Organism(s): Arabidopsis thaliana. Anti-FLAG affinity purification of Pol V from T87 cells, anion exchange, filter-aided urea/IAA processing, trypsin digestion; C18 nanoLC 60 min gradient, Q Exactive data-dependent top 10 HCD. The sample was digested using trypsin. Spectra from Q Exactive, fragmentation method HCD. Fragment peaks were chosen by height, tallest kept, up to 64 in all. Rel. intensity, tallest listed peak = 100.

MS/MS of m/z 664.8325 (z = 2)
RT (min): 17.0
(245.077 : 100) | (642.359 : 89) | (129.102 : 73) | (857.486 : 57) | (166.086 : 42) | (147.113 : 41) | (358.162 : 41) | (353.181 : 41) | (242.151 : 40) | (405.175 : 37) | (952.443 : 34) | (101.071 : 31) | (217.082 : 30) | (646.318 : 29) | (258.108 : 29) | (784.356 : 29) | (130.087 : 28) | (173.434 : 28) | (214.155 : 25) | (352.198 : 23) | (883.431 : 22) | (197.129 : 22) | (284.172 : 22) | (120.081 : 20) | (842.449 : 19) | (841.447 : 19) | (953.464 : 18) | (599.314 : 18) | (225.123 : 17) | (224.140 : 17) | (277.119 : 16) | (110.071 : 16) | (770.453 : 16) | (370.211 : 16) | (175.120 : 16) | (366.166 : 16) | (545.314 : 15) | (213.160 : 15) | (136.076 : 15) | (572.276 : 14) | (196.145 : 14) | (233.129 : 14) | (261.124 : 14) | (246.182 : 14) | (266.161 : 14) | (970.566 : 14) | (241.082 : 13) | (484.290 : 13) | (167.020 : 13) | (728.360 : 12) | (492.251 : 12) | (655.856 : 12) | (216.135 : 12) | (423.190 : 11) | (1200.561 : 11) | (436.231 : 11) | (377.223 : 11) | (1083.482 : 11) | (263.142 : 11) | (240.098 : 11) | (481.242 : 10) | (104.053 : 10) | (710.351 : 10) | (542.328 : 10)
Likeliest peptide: KGPYVYEDMVK - firm
Calculated monoisotopic mass: 1327.6482 Da
Precursor mass error: +1.7 ppm
Explained intensity: 23%
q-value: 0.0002
Explained peaks:
129.102,y1-H2O
147.113,y1
952.443,b8
784.356,y6
130.087,y1-NH3
883.431,y7
545.314,b5
136.076,imm. Y
572.276,y9(2+)
246.182,y2
492.251,y4
1200.561,y10
377.223,y3
1083.482,b9
104.053,imm. M